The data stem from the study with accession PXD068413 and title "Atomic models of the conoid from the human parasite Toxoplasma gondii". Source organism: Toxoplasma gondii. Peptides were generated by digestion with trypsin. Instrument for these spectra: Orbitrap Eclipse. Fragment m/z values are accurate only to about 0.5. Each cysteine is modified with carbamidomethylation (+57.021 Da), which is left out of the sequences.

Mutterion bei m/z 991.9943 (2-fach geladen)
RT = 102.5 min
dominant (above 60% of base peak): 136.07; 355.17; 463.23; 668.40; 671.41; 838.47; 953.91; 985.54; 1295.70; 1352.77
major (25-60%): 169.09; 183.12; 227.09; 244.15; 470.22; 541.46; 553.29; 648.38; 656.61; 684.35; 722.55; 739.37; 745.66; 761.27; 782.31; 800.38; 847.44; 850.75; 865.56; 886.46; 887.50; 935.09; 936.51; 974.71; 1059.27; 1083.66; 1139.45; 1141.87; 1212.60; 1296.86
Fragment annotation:
y5+	553.29
y6+	668.40
y8+	838.47
y9+	985.54
y13+	1295.70
y13++	648.38
y14+	1352.77
b6-NH3+	671.41
y13+ iso1	1296.86
First choice: QFLQNGPGGVFAVDGSSFR 0.90
Mods: none
Intensity explained: 29%
Bonds covered: 6 of 18
Protein: Tola protein (TGME49_231840, A0A125YG78)
Position in protein: 754-772